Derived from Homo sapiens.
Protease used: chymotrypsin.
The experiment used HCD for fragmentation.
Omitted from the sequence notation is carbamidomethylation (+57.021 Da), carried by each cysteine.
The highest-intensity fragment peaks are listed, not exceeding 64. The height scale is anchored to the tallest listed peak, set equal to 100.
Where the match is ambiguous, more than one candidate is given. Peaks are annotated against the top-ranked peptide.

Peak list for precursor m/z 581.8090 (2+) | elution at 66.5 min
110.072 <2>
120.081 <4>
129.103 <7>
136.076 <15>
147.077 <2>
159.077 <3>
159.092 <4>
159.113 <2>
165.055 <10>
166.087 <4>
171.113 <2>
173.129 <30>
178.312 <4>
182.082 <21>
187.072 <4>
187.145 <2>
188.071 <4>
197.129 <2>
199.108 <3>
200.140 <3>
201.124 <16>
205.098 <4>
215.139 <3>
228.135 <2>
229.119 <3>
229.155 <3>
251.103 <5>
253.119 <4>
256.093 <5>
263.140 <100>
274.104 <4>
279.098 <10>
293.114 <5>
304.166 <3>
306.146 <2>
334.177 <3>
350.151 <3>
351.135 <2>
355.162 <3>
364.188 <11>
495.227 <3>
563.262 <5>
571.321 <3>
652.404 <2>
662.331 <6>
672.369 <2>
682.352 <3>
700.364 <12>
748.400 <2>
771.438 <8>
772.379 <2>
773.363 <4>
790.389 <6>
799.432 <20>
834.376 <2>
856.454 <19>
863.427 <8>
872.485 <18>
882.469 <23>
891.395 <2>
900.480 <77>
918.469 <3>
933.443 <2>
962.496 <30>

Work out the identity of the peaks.
120.081 immonium F; 166.087 y1; 171.113 int(TP-CO); 173.129 a2; 199.108 int(TP); 201.124 b2; 229.119 int(EV); 263.140 y2; 364.188 y3; 571.321 b5; 672.369 a6; 682.352 b6-H2O; 700.364 b6; 748.400 y6; 771.438 a7; 799.432 b7; 863.427 y7; 872.485 a8; 882.469 b8-H2O; 900.480 b8; 962.496 y8

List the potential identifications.
SIVDREVTPF
ID confidence: very strong, 99%

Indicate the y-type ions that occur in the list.
y1, y2, y3, y6, y7 and y8.

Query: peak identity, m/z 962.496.
The ion y8 accounts for m/z 962.496: the last 8 residues (VDREVTPF), charge 1+.

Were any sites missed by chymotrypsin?
Zero.